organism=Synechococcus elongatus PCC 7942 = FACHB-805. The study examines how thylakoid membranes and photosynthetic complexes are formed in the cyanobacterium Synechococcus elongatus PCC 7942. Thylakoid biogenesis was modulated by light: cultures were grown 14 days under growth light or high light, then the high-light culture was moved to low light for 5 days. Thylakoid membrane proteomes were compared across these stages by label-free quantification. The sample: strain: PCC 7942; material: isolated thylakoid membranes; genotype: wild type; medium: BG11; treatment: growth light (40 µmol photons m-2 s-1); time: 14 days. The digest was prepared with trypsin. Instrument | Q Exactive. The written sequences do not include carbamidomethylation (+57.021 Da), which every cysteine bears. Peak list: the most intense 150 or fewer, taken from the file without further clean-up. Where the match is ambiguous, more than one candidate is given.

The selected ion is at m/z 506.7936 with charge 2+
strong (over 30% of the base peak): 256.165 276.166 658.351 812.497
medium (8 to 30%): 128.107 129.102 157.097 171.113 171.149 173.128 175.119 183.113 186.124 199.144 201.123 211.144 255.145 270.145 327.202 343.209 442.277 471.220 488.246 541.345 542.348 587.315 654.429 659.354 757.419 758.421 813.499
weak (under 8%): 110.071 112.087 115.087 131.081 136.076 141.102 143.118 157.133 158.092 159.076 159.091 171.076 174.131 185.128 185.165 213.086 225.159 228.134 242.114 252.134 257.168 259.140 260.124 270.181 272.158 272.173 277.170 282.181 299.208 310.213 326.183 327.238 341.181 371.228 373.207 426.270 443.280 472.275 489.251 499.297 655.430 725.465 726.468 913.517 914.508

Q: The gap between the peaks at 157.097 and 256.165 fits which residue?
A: The two peaks differ by 99.068; this matches valine (V), residue mass 99.068.

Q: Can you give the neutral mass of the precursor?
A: From (m/z − 1.00728) × 2 we get 1011.573 Da.

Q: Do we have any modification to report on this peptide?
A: None.

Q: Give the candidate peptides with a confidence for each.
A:
1. VGVVAVPDTR (firm)

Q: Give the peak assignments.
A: 112.087 (imm(R-17)) | 129.102 (a2) | 143.118 (int. VA-28) | 157.097 (b2) | 158.092 (y1-17) | 171.113 (int. VA) | 171.149 (int. VV-28) | 175.119 (y1) | 199.144 (int. VV) | 213.086 (int. PD) | 256.165 (b3) | 257.168 (b3 13C) | 259.140 (y2-17) | 270.181 (int. VVA) | 276.166 (y2) | 277.170 (y2 13C) | 327.202 (int. GVVA) | 426.270 (b5) | 471.220 (y4-17) | 488.246 (y4) | 489.251 (y4 13C) | 587.315 (y5) | 658.351 (y6) | 659.354 (y6 13C) | 757.419 (y7) | 758.421 (y7 13C) | 913.517 (y9)